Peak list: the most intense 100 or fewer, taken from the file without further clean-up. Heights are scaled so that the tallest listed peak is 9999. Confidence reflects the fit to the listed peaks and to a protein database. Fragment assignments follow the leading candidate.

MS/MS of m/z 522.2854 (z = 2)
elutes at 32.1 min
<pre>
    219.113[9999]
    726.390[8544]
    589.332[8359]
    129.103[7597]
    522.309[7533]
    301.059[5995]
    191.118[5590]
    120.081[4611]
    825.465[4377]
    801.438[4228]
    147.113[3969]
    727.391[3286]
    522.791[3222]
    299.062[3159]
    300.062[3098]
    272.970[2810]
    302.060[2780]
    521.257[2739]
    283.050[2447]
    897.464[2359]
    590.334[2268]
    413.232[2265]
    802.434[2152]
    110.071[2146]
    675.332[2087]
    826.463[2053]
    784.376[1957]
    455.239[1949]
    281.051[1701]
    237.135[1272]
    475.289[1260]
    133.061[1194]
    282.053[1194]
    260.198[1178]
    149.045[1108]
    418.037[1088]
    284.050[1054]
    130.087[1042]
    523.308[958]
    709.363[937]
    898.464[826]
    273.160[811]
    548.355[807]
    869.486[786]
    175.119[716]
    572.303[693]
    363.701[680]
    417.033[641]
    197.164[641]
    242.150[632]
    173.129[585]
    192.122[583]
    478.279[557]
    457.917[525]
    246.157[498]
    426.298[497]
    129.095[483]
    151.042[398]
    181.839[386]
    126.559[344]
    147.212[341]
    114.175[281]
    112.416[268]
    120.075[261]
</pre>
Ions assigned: 147.113: y1+, 260.198: y2+, 475.289: y4+, 589.332: y5+, 726.390: y6+, 363.701: y6++, 825.465: y7+, 413.232: y7++, 219.113: b2+, 455.239: b4+, 784.376: b7+, 897.464: b8+, 129.103: y1-H2O+, 130.087: y1-NH3+, 572.303: y5-NH3+, 709.363: y6-NH3+, 191.118: a2+, 237.135: int(VH), 242.150: int(QL), 110.071: immonium H, 120.081: immonium F, 192.122: a2+ isotope, 590.334: y5+ isotope, 727.391: y6+ isotope, 826.463: y7+ isotope, 898.464: b8+ isotope
Candidate: FAVHNSQLK - high
Theoretical neutral mass: 1042.5560 Da | Error: +0.3 ppm | Explained intensity: 57% | Observed mass: 1042.556 Da | Order taken from the database: F1-A2, S6-Q7

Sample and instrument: The biological source of the sample is Homo sapiens. Fragmentation method: HCD.